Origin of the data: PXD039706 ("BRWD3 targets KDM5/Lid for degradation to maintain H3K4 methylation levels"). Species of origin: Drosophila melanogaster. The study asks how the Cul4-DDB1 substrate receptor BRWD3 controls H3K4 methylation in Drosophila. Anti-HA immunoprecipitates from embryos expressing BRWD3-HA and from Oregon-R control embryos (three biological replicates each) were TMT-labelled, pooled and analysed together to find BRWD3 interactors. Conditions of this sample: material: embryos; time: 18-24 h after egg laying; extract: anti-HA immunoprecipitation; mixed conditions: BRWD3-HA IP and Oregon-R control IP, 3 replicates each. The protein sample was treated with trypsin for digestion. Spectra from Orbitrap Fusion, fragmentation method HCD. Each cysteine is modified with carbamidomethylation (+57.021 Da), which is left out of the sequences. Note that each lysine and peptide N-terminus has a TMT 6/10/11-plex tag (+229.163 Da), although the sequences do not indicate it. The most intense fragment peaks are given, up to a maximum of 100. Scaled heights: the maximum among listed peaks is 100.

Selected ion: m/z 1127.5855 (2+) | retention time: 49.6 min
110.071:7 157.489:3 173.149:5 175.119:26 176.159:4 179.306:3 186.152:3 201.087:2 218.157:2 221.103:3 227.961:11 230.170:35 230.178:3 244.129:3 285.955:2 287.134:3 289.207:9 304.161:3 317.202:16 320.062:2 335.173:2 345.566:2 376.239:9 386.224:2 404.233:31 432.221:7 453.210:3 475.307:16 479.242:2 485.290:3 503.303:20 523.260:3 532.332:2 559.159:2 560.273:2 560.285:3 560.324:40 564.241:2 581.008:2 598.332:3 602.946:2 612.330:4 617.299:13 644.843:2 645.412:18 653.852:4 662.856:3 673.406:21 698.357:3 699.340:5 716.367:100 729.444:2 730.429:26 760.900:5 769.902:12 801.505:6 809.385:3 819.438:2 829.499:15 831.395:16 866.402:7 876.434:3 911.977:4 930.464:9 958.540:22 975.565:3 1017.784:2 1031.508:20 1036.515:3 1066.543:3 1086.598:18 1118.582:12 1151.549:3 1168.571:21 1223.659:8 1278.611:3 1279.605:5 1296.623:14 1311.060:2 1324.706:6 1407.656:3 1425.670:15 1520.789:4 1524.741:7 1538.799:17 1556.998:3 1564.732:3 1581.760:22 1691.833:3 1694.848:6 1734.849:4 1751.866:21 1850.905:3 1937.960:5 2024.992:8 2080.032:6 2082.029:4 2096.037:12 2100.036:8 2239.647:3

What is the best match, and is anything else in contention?
SSVGIGVEQHTVDVGQGAER, 0.99

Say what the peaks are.
175.119 y1, 304.161 y2, 432.221 y4, 617.299 y6, 716.367 y7, 831.395 y8, 930.464 y9, 1031.508 y10, 1168.571 y11, 1296.623 y12, 1425.670 y13, 1524.741 y14, 1581.760 y15, 1694.848 y16, 1751.866 y17, 876.434 y17++, 1937.960 y19, 317.202 b1, 404.233 b2, 503.303 b3, 560.324 b4, 673.406 b5, 730.429 b6, 829.499 b7, 958.540 b8, 1086.598 b9, 1223.659 b10, 612.330 b10++, 1324.706 b11, 662.856 b11++, 1538.799 b13, 769.902 b13++, 819.438 b14++, 911.977 b16++, 2080.032 b19, 287.134 y2-NH3, 698.357 y7-H2O, 699.340 y7-NH3, 1151.549 y11-NH3, 1278.611 y12-H2O, 1279.605 y12-NH3, 1407.656 y13-H2O, 1564.732 y15-NH3, 1734.849 y17-NH3, 386.224 b2-H2O, 485.290 b3-H2O, 653.852 b11-H2O++, 1520.789 b13-H2O, 760.900 b13-H2O++, 289.207 a1, 376.239 a2, 475.307 a3, 532.332 a4, 645.412 a5, 801.505 a7, 1118.582 precursor-H2O++, 201.087 internal-AE, 244.129 internal-SVG, 453.210 internal-HTVD, 110.071 imm(H), 230.170 cleaved tag